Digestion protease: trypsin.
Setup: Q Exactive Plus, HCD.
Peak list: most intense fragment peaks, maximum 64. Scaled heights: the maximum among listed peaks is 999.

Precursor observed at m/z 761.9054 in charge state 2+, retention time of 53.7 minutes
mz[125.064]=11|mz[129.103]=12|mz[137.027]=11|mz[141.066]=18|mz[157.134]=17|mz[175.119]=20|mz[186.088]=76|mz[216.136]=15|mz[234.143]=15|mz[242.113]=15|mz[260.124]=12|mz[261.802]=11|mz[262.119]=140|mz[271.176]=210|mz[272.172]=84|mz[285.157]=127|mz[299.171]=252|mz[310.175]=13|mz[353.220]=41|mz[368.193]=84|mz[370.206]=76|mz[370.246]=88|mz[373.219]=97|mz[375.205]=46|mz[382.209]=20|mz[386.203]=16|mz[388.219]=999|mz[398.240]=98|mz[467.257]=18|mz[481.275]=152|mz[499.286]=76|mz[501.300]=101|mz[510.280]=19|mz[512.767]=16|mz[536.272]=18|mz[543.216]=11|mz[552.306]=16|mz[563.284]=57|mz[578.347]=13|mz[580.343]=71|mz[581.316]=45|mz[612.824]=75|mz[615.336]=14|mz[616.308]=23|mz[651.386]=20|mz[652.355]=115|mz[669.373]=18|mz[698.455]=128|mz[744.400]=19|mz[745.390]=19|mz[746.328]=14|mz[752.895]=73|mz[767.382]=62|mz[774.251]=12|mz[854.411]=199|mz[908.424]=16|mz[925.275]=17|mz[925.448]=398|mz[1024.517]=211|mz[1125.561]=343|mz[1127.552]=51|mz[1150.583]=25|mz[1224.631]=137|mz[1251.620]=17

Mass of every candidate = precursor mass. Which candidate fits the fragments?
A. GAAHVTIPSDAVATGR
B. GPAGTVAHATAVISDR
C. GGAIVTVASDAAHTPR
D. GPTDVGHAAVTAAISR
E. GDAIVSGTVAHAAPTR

Answer: C

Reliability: secure, 99%
Matched peaks: 925.448: y9; 1125.561: y11; 299.171: b4; 1024.517: y10; 271.176: a4; 854.411: y8; 481.275: b6-H2O; 1224.631: y12; 652.355: y6; 398.240: b5; 373.219: y3; 370.246: a5; 272.172: y2; 186.088: b3; 499.286: b6; 612.824: y12++; 752.895: p-H2O++; 580.343: b7-H2O; 767.382: y7; 563.284: y11++; 581.316: y5; 1150.583: b13; 651.386: b8-H2O; 175.119: y1; 510.280: y4; 1251.620: b14; 512.767: y10++; 908.424: y9-NH3